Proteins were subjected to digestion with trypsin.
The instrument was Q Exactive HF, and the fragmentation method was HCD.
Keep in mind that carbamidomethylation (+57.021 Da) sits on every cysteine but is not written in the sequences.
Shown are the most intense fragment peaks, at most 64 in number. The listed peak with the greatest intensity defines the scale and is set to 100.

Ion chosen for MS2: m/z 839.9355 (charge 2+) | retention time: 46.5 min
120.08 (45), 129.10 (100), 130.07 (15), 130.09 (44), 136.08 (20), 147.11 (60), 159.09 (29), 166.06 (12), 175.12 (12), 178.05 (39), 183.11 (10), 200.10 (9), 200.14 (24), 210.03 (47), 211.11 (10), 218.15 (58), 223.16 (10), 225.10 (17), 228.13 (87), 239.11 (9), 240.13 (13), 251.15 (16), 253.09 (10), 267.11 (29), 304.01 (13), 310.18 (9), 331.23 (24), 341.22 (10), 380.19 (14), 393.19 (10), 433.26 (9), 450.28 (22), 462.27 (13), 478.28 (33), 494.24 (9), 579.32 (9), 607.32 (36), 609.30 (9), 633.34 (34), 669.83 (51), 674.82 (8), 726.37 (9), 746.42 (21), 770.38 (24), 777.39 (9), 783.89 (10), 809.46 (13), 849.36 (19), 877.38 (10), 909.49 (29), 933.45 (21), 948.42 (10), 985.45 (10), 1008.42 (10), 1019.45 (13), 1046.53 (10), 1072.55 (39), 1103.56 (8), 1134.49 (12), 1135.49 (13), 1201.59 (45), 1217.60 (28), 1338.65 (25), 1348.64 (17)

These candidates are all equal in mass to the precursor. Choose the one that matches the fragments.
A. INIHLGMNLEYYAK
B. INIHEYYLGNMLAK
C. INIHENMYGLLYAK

It's B: INIHEYYLGNMLAK. Match counts for b and y ions: 9 for A, 24 for B and 11 for C.

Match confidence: 99%
Ion assignments: 147.11 = y1; 218.15 = y2; 331.23 = y3; 462.27 = y4; 633.34 = y6; 746.42 = y7; 909.49 = y8; 1072.55 = y9; 1201.59 = y10; 1338.65 = y11; 669.83 = y11²⁺; 726.37 = y12²⁺; 228.13 = b2; 341.22 = b3; 478.28 = b4; 607.32 = b5; 770.38 = b6; 933.45 = b7; 1046.53 = b8; 1103.56 = b9; 1217.60 = b10; 609.30 = b10²⁺; 1348.64 = b11; 674.82 = b11²⁺; 129.10 = y1-H2O; 130.09 = y1-NH3; 211.11 = b2-NH3; 200.14 = a2; 450.28 = a4; 579.32 = a5; 223.16 = IH-CO internal; 239.11 = HE-CO internal; 251.15 = IH internal; 267.11 = HE internal; 380.19 = IHE internal; 494.24 = NIHE internal; 136.08 = imm Y